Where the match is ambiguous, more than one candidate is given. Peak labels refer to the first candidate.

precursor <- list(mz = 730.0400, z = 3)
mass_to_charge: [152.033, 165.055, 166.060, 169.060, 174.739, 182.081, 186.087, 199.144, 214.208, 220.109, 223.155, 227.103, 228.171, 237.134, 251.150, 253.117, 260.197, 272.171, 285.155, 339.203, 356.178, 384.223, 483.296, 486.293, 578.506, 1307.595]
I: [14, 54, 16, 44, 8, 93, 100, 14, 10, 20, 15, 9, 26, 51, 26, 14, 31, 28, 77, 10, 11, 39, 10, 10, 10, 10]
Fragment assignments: y1 +Y (182.081), y2 +A (253.117), b2 +GQ (186.087), b3 +V (285.155), b4 +V (384.223), b5 +V (483.296), b2-NH3 (169.060), internal VV (199.144), internal VK (228.171)
Peptide call: GQVVVKPGSVTPHTNFEGTAY, probability 90%
Formula: C98H150N26O31; Backbone bonds with an ion: 6 of 20; Source protein: Elongation factor Tu (tuf, A0A147F023); Location: 293-313

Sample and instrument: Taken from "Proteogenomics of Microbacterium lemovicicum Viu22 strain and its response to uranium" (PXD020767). Sample: Microbacterium sp. LEw-1055. Proteins separated by SDS-PAGE, bands sliced and digested with trypsin; peptides analysed by nanoLC-MS/MS on a Q Exactive HF with a 180-min gradient. Sample conditions: strain: Viu22. Enzyme: trypsin. MS instrument: Q Exactive HF.